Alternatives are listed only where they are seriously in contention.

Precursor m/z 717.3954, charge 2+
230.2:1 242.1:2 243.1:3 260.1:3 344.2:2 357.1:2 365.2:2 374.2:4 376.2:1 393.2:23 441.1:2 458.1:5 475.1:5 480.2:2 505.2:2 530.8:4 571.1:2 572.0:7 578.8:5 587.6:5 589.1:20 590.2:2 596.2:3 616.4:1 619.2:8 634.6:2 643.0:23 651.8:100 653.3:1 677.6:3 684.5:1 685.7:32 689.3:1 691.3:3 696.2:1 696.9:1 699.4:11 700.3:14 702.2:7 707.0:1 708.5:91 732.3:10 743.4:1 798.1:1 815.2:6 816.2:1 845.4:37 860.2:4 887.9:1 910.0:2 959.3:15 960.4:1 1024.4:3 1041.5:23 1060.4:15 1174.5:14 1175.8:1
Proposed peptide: [+229.1629]-YPELLNTNQL [very strong]
Molecular formula: C62[13C]4H105N14[15N]O20
Precursor error: -0.2 ppm
Share of listed intensity explained: 57%
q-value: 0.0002
Stretches of unproven order: P2-E3, Q9-L10
Peak annotations: 260.1 y2, 374.2 y3, 475.1 y4, 589.1 y5, 702.2 y6, 815.2 y7, 1041.5 y9, 393.2 b1, 619.2 b3, 732.3 b4, 845.4 b5, 959.3 b6, 1060.4 b7, 1174.5 b8, 242.1 y2-H2O, 243.1 y2-NH3, 357.1 y3-NH3, 458.1 y4-NH3, 571.1 y5-H2O, 572.0 y5-NH3, 1024.4 y9-NH3, 708.5 parent-H2O(2+), 590.2 y5 iso1, 816.2 y7 iso1, 960.4 b6 iso1

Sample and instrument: Sample: Mus musculus. Protease for the digest: trypsin. MS2 fragmentation method: CID. The fragment scans are low resolution (about ±0.5 m/z).